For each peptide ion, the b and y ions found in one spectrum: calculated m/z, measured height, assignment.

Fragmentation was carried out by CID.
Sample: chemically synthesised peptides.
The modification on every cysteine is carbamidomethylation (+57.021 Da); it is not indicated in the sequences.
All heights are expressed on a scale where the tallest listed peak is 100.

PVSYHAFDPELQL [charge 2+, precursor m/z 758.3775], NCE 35
260.16 7 y_2
284.16 1 b_3
373.24 5 y_3
572.26 15 b_10(2+)
584.28 9 b_5
599.34 56 y_5
628.80 46 b_11(2+)
655.32 9 b_6
692.83 100 b_12(2+)
714.37 17 y_6
802.39 25 b_7
861.44 3 y_7
917.42 88 b_8
932.47 3 y_8
1014.47 2 b_9
1069.53 2 y_9
1143.51 25 b_10
1232.59 1 y_10
1256.59 56 b_11
1319.63 6 y_11

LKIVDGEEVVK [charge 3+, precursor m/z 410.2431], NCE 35
147.11 31 y_1
173.13 3 y_3(2+)
227.67 8 b_4(2+)
237.65 5 y_4(2+)
242.19 21 b_2
246.18 24 y_2
285.19 60 b_5(2+)
302.17 8 y_5(2+)
313.70 8 b_6(2+)
330.68 24 y_6(2+)
345.25 50 y_3
355.27 34 b_3
378.22 24 b_7(2+)
388.20 42 y_7(2+)
437.73 6 y_8(2+)
442.74 15 b_8(2+)
454.34 42 b_4
474.29 100 y_4
492.27 5 b_9(2+)
494.27 27 y_9(2+)
541.81 5 b_10(2+)
558.32 65 y_10(2+)
569.37 24 b_5
603.33 13 y_5
626.39 6 b_6
660.36 47 y_6
755.43 8 b_7
775.38 26 y_7
884.47 5 b_8
983.54 8 b_9

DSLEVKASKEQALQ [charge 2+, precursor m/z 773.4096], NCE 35
260.16 10 y_2
316.15 10 b_3
331.20 4 y_3
415.72 3 b_8(2+)
445.19 58 b_4
459.26 5 y_4
479.76 4 b_9(2+)
501.78 4 y_9(2+)
544.26 51 b_5
551.32 19 y_10(2+)
588.30 6 y_5
608.31 12 b_11(2+)
615.84 14 y_11(2+)
643.83 10 b_12(2+)
672.36 24 b_6
700.38 73 b_13(2+)
716.39 100 y_6
743.39 62 b_7
803.43 57 y_7
830.43 45 b_8
874.46 100 y_8
958.52 18 b_9
1002.56 92 y_9
1087.56 14 b_10
1101.63 40 y_10
1215.62 23 b_11
1230.67 7 y_11
1286.66 27 b_12
1399.74 23 b_13

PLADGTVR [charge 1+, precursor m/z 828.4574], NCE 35
282.18 1 b_3
397.21 11 b_4
432.26 100 y_4
454.23 1 b_5
547.28 3 y_5
555.28 2 b_6
618.32 3 y_6
654.35 3 b_7
731.40 2 y_7

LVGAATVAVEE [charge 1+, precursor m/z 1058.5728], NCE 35
412.26 4 b_5
447.21 2 y_4
513.30 11 b_6
546.28 7 y_5
612.37 50 b_7
647.32 17 y_6
683.41 61 b_8
718.36 7 y_7
782.48 100 b_9
846.42 20 y_9
911.52 91 b_10

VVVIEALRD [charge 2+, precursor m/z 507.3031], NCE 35
199.14 16 b_2
290.15 10 y_2
298.21 11 b_3
403.23 7 y_3
408.23 9 y_7(2+)
411.30 8 b_4
440.78 100 b_8(2+)
457.77 2 y_8(2+)
474.27 13 y_4
540.34 7 b_5
603.31 20 y_5
611.38 6 b_6
716.39 24 y_6
724.46 8 b_7
815.46 47 y_7
880.56 5 b_8

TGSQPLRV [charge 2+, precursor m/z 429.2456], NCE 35
159.08 7 b_2
246.11 7 b_3
274.19 10 y_2
306.70 3 y_5(2+)
350.21 17 y_6(2+)
370.71 27 b_7(2+)
374.17 27 b_4
378.72 2 y_7(2+)
387.27 2 y_3
484.32 100 y_4
584.30 5 b_6
612.38 12 y_5
699.41 10 y_6
740.40 1 b_7
756.44 2 y_7

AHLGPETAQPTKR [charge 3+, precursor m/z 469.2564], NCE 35
175.12 2 y_1
209.10 24 b_2
251.16 4 y_4(2+)
315.19 1 y_5(2+)
322.19 16 b_3
350.71 1 y_6(2+)
353.68 3 b_7(2+)
379.21 2 b_4
389.20 4 b_8(2+)
401.23 6 y_7(2+)
404.26 2 y_3
453.23 4 b_9(2+)
501.31 32 y_4
514.28 8 y_9(2+)
542.79 45 y_10(2+)
599.33 100 y_11(2+)
605.30 6 b_6
629.37 7 y_5
700.41 2 y_6
706.35 4 b_7
777.39 4 b_8
905.45 3 b_9

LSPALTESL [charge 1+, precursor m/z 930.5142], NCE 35
369.21 4 b_4
449.22 2 y_4
482.30 11 b_5
562.31 5 y_5
583.34 10 b_6
712.39 40 b_7
730.40 100 y_7
799.42 29 b_8
817.43 3 y_8

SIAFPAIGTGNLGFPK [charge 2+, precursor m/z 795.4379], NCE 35
244.17 5 y_2
272.16 10 b_3
391.23 14 y_3
419.23 14 b_4
448.26 4 y_4
516.28 1 b_5
561.34 2 y_5
586.33 30 y_12(2+)
587.32 20 b_6
659.86 37 y_13(2+)
675.38 3 y_6
695.38 9 y_14(2+)
700.40 14 b_7
732.40 10 y_7
757.42 3 b_8
833.45 10 y_8
858.47 3 b_9
890.47 54 y_9
915.49 2 b_10
1003.56 10 y_10
1074.59 5 y_11
1142.62 3 b_12
1171.65 100 y_12
1199.64 5 b_13
1318.72 3 y_13
1346.71 14 b_14
1389.75 3 y_14

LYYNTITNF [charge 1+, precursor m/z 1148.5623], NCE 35
381.18 5 y_3
440.22 3 b_3
494.26 5 y_4
554.26 11 b_4
595.31 9 y_5
655.31 34 b_5
709.35 12 y_6
768.39 100 b_6
869.44 28 b_7
872.41 34 y_7
983.48 75 b_8

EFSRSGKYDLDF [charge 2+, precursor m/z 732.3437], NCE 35
281.11 4 y_2
394.20 2 y_3
478.24 2 b_8(2+)
509.22 1 y_4
520.25 7 b_4
535.75 12 b_9(2+)
550.77 1 y_9(2+)
592.29 9 b_10(2+)
594.29 6 y_10(2+)
607.28 3 b_5
649.80 100 b_11(2+)
664.30 10 b_6
667.82 10 y_11(2+)
672.29 4 y_5
792.40 18 b_7
800.38 2 y_6
857.40 1 y_7
944.44 3 y_8
955.46 10 b_8
1070.49 13 b_9
1183.57 3 b_10
1187.57 3 y_10
1298.60 1 b_11